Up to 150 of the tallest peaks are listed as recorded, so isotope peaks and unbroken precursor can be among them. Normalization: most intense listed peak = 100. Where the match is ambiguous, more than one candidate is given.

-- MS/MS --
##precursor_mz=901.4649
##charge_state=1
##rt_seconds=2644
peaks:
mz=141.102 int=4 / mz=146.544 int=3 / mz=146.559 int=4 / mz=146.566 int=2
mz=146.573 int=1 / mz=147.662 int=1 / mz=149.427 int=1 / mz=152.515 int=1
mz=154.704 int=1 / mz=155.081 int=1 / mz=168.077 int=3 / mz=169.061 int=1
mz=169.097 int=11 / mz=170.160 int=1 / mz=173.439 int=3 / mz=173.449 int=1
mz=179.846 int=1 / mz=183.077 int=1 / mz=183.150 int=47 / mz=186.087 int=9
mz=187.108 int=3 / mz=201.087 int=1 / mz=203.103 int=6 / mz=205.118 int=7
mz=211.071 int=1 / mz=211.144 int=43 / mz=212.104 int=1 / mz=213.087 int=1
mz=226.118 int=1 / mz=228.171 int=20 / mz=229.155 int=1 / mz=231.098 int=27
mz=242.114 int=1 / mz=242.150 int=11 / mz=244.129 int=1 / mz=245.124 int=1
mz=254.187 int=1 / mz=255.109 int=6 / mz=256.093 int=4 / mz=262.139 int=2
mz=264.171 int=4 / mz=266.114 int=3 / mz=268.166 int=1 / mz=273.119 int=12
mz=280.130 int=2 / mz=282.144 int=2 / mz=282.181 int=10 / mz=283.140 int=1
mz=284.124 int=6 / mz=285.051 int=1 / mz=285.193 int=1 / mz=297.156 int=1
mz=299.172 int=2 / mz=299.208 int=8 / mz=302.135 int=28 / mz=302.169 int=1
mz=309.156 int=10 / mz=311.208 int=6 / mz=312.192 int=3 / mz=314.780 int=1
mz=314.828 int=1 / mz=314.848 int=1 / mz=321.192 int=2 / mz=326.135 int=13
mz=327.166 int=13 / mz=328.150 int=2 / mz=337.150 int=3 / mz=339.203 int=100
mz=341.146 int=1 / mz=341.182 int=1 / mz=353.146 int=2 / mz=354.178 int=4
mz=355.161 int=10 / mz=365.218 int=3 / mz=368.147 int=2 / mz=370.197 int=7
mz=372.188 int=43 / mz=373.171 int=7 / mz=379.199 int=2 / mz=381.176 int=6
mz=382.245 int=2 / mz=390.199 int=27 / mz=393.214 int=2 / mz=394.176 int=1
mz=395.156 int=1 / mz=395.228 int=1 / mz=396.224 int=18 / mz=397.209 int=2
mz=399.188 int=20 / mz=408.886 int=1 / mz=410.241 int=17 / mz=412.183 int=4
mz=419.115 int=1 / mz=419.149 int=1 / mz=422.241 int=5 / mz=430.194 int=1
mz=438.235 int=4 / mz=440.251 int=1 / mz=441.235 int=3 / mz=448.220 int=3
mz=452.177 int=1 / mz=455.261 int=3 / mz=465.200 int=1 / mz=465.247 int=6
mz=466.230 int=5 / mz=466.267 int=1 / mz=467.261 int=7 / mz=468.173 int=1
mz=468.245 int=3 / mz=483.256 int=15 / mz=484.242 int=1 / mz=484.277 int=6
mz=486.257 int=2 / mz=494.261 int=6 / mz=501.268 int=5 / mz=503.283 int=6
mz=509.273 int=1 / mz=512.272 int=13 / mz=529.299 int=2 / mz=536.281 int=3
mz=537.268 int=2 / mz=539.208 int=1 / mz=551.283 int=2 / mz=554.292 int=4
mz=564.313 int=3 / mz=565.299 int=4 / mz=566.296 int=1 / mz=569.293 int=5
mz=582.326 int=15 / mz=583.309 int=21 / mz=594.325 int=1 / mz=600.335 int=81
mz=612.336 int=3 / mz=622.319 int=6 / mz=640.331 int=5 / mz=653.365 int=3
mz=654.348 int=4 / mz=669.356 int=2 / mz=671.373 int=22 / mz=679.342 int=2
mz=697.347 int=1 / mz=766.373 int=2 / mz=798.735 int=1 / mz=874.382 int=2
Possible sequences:
1. TEAPLQGSV (prob. 0.99)
Molecular formula: C38H64N10O15; Mass error: +2.6 ppm; Matched intensity: 58%; Backbone bonds with an ion: 6 of 8; Residues whose order the peaks leave open: T1-E2, S8-V9
Peak annotations:
y2-H2O: 187.108
a2: 203.103
y2: 205.118
b2: 231.098
y3-H2O: 244.129
QGS-H2O internal: 255.109
y3: 262.139
QGS internal: 273.119
APL internal: 282.181
LQG internal: 299.172
b3: 302.135
PLQ internal: 339.203
y4-H2O: 372.188
y4-NH3: 373.171
b4-H2O: 381.176
y4: 390.199
PLQG internal: 396.224
b4: 399.188
APLQ internal: 410.241
PLQGS internal: 483.256
a5: 484.277
y5-NH3: 486.257
b5-H2O: 494.261
y5: 503.283
b5: 512.272
y6-H2O: 582.326
y6-NH3: 583.309
y6: 600.335
a6: 612.336
b6-H2O: 622.319
b6: 640.331
y7-H2O: 653.365
y7-NH3: 654.348
a7: 669.356
y7: 671.373
b7-H2O: 679.342
b7: 697.347
b8-H2O: 766.373

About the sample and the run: The origin of the sample is Homo sapiens. No protease digestion was performed before the peptides were measured. For these measurements the instrument was Orbitrap Fusion.